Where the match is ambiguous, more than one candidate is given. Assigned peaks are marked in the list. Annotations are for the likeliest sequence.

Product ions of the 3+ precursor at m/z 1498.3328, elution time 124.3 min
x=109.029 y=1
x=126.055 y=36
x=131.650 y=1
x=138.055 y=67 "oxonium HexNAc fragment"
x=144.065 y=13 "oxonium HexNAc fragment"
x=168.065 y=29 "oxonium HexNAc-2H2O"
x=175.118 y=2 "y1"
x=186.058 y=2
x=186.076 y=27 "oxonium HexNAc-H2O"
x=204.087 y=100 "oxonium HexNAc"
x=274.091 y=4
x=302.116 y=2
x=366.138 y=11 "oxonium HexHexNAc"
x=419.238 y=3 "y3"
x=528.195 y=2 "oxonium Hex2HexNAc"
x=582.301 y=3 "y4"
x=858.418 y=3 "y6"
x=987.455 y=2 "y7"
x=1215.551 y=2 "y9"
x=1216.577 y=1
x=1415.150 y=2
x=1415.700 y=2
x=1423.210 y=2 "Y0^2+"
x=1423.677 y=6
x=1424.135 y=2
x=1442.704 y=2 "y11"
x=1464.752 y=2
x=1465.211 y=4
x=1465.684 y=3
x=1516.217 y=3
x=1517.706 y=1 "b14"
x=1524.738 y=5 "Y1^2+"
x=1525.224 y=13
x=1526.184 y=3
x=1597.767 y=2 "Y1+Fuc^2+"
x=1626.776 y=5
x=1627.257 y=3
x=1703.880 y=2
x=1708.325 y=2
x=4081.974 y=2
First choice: LSVEC[Carbamidomethyl]AN[Glycan:HexNAc5Hex3Fuc1]KTESALNIEVEFEYPFR (confidence 90%)
Mods: carbamidomethylation on C5 and an N-glycan of composition HexNAc5Hex3Fuc1 on N7
Chemical formula: C190H298N36O86S
Calculated monoisotopic mass: 4491.9773 Da
Explained intensity: 73%
Organism: Mus musculus
Neutral mass: 4491.977 Da
Order taken from the database: L1-L13, E16-V17, F19-E20, P22-F23

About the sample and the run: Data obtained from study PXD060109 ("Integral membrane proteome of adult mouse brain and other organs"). This one is from Mus musculus. Protease for the digest: trypsin.